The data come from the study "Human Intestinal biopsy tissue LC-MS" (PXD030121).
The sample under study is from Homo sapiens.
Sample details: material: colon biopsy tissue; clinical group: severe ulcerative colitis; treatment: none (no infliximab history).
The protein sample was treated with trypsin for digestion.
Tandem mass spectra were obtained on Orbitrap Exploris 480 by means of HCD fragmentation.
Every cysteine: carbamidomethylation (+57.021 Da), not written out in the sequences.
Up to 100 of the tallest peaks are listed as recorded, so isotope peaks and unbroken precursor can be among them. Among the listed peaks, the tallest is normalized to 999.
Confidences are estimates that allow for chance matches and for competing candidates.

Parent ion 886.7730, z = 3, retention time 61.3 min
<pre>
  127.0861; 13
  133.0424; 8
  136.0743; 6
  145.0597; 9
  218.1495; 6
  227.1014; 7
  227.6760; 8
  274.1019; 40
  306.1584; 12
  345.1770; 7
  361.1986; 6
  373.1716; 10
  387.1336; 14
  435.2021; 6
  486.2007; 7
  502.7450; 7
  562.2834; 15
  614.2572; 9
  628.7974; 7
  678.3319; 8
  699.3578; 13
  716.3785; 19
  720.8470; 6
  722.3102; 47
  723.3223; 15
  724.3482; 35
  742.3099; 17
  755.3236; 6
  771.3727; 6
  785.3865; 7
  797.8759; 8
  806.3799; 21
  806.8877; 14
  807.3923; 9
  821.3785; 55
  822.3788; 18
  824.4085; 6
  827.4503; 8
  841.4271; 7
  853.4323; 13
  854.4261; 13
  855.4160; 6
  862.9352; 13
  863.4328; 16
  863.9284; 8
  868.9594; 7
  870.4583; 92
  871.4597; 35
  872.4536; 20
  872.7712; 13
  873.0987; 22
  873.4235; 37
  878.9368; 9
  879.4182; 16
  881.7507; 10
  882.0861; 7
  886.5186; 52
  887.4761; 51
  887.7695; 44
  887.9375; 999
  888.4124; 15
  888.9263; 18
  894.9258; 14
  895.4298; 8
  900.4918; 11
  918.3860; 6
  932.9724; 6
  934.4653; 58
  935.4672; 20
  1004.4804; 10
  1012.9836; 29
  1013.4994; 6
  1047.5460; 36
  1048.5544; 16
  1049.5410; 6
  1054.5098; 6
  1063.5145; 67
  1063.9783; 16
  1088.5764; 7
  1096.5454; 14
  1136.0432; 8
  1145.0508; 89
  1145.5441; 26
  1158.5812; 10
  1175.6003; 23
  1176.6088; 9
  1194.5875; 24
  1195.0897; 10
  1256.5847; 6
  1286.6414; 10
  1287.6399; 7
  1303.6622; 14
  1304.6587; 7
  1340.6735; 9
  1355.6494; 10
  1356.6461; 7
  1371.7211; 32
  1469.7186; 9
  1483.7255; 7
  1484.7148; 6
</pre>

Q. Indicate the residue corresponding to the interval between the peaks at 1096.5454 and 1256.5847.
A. The separation is 160.0393, consistent with cysteine (C) with carbamidomethylation at residue mass 160.0306.

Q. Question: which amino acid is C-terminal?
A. Residue: lysine (K).

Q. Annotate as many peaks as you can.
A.
| m/z | ion |
|---|---|
| 218.1495 | y2 |
| 562.2834 | y5 |
| 722.3102 | y6 |
| 821.3785 | y7 |
| 934.4653 | y8 |
| 1047.5460 | y9 |
| 1175.6003 | y10 |
| 1303.6622 | y11 |
| 894.9258 | y15^2+ |
| 699.3578 | b6 |
| 870.4583 | b7 |
| 1096.5454 | b9 |
| 1256.5847 | b10 |
| 628.7974 | b10^2+ |
| 1355.6494 | b11 |
| 678.3319 | b11^2+ |
| 1483.7255 | b12 |
| 806.3799 | b13^2+ |
| 862.9352 | b14^2+ |
| 1158.5812 | y10-17 |
| 1286.6414 | y11-17 |
| 1194.5875 | y20-17^2+ |
| 853.4323 | b7-17 |
| 797.8759 | b13-17^2+ |
| 227.1014 | internal-PE |
| 387.1336 | internal-PEC |
| 486.2007 | internal-PECV |
| 614.2572 | internal-PECVQ |
| 133.0424 | Imm-C(cam) |
| 806.8877 | b13^2+ M+1 |
| 807.3923 | b13^2+ M+2 |
| 822.3788 | y7 M+1 |
| 863.4328 | b14^2+ M+1 |
| 863.9284 | b14^2+ M+2 |
| 871.4597 | b7 M+1 |
| 895.4298 | y15^2+ M+1 |
| 935.4672 | y8 M+1 |
| 1048.5544 | y9 M+1 |
| 1176.6088 | y10 M+1 |
| 1195.0897 | y20-17^2+ M+1 |
| 1287.6399 | y11-17 M+1 |
| 1304.6587 | y11 M+1 |
| 1356.6461 | b11 M+1 |

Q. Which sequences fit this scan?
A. RPACTLK(carb)PECVQQLLVCSQEAK, 90%

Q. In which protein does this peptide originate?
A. Cytidine deaminase (CDA, P32320), residues 5 to 26.

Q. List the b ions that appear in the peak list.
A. b6, b7, b9, b10, b11, b12, b13 and b14.

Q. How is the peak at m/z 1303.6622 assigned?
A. At m/z 1303.6622 the ion is y11, which denotes the last 11 residues (QQLLVCSQEAK), charge 1+.